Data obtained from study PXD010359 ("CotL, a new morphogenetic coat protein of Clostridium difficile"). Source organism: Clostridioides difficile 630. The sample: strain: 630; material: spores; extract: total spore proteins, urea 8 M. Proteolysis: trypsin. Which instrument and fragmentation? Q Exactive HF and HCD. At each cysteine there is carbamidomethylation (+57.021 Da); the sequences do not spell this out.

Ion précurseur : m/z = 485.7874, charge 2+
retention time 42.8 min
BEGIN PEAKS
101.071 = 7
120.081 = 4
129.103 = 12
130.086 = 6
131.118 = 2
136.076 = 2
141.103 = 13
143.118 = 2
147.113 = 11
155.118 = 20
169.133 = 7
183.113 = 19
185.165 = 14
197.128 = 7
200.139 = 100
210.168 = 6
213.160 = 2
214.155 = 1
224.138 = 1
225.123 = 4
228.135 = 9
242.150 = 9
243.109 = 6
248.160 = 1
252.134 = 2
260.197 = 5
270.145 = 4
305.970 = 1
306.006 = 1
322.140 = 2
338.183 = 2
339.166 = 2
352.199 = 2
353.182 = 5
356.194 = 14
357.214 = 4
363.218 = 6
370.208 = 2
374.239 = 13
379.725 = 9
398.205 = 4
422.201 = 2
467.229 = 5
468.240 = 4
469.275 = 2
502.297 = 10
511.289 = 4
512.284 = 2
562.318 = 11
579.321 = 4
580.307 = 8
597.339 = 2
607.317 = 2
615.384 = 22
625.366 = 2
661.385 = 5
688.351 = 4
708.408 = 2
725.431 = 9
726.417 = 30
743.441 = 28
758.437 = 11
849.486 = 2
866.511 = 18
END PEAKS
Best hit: NIQLQNLK
Certainty: 50%
Close rivals: NLQLQNLK 50%
Neutral mass: 969.560 Da
Identified fragments (first sequence): 147.11 -> y1; 260.20 -> y2; 374.24 -> y3; 502.30 -> y4; 615.38 -> y5; 743.44 -> y6; 228.14 -> b2; 356.19 -> b3; 469.28 -> b4; 597.34 -> b5; 129.10 -> y1-H2O; 130.09 -> y1-NH3; 357.21 -> y3-NH3; 726.42 -> y6-NH3; 338.18 -> b3-H2O; 339.17 -> b3-NH3; 579.32 -> b5-H2O; 580.31 -> b5-NH3; 200.14 -> a2; 214.16 -> int. IQ-CO; 242.15 -> int. IQ; 243.11 -> int. QN; 370.21 -> int. QLQ; 101.07 -> Q immonium